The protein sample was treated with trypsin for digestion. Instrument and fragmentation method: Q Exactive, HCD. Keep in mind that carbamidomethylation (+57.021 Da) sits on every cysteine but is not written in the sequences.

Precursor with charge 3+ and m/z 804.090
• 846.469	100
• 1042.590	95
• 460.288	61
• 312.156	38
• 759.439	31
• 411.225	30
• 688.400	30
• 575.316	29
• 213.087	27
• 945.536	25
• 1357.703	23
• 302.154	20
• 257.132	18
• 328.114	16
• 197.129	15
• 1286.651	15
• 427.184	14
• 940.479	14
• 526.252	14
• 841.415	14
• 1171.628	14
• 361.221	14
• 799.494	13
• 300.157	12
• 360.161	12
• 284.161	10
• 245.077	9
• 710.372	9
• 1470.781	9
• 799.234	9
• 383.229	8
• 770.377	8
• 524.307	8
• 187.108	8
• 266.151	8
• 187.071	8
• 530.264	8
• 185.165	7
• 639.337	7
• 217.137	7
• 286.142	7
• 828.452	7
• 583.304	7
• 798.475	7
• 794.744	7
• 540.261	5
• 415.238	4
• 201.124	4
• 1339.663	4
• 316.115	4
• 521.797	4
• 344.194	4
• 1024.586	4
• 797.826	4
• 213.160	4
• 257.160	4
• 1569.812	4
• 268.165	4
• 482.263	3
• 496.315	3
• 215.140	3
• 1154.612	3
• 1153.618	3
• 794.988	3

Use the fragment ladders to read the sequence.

Precursor at m/z 804.090 and 3+, hence neutral mass 2409.248 Da.

The y series goes from the C-terminus, and its starting value is water plus a proton (19.018):
y(n) 361.221: +342.203 = a gap, not read here
y(n) 460.288: +99.067 = V
y(n) 575.316: +115.028 = D
y(n) 688.400: +113.084 = L/I
y(n) 759.439: +71.039 = A
y(n) 846.469: +87.030 = S
y(n) 945.536: +99.067 = V
y(n) 1042.590: +97.054 = P
y(n) 1171.628: +129.038 = E
y(n) 1286.651: +115.023 = D
y(n) 1357.703: +71.052 = A
y(n) 1470.781: +113.078 = L/I
From the final y ion to the full peptide (MH+): 939.47 = a gap, not read here

b series from the N-terminal end, starting value H+ (1.007):
b(n) 302.154: +301.147 = a gap, not read here
b(n) 415.238: +113.084 = L/I
b(n) 530.264: +115.026 = D
b(n) 841.415: +311.151 = a gap, not read here
b(n) 940.479: +99.064 = V

Reading, N- to C-terminus: <gap 301.147>LD<gap 311.151>VLADEPVSALDV<gap 342.203> (unresolved stretches are given as masses). Read L as L or I.

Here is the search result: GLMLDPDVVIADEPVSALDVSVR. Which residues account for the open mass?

GLM accounts for the 301.147 gap (calc. 301.146).
PDV accounts for the 311.151 gap (calc. 311.148).
SVR accounts for the 342.203 gap (calc. 342.202).
Calculated mass 2409.246 Da; observed 2409.248 Da.

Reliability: confident
What each peak is: [(185.165, "int(VI-CO)"), (187.071, "int(AD)"), (187.108, "int(VS)"), (197.129, "int(PV)"), (213.087, "int(DP)"), (213.160, "int(VI)"), (245.077, "int(DE)"), (257.160, "y2-NH3"), (266.151, "int(PVS-H2O)"), (284.161, "int(PVS)"), (300.157, "int(IAD)"), (302.154, "b3"), (312.156, "int(PDV)"), (316.115, "int(ADE)"), (328.114, "int(DPD)"), (344.194, "y3-NH3"), (360.161, "int(MLD)"), (361.221, "y3"), (411.225, "int(PDVV)"), (415.238, "b4"), (427.184, "int(DPDV)"), (460.288, "y4"), (521.797, "y10 2+"), (524.307, "int(PDVVI)"), (530.264, "b5"), (575.316, "y5"), (688.400, "y6"), (759.439, "y7"), (828.452, "y8-H2O"), (841.415, "b8"), (846.469, "y8"), (940.479, "b9"), (945.536, "y9"), (1024.586, "y10-H2O"), (1042.590, "y10"), (1153.618, "y11-H2O"), (1154.612, "y11-NH3"), (1171.628, "y11"), (1286.651, "y12"), (1357.703, "y13"), (1470.781, "y14")]